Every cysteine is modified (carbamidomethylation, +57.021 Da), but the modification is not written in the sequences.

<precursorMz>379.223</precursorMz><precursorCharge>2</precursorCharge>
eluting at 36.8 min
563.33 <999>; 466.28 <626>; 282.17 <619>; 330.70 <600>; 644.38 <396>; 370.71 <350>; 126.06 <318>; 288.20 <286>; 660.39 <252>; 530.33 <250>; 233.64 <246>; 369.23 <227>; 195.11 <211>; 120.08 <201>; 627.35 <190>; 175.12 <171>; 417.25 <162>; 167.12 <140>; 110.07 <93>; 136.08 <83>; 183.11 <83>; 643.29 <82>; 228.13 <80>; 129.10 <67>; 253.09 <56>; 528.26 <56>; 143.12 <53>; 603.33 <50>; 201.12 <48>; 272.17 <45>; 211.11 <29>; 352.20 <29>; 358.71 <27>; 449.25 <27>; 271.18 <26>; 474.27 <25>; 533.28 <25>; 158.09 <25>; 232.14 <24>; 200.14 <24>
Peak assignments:
| m/z | ion |
|---|---|
| 175.12 | y1 +R |
| 272.17 | y2 +P |
| 369.23 | y3 +P |
| 466.28 | y4 +P |
| 233.64 | y4^2+ |
| 563.33 | y5 +P |
| 282.17 | y5^2+ |
| 660.39 | y6 +P |
| 330.70 | y6^2+ |
| 195.11 | b2 +PP |
| 158.09 | y1-17 |
| 352.20 | y3-17 |
| 449.25 | y4-17 |
| 167.12 | a2 |
| 370.71 | prec-17^2+ |
Top hit: PPPPPPR
Probability: 0.99
Other contenders: none close
Elemental formula: C36H56N10O8
Share of listed intensity explained: 63%
Bond coverage: 6 of 6
Stretches of unproven order: none

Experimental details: Sample origin: Homo sapiens. Tandem mass spectra were obtained by HCD.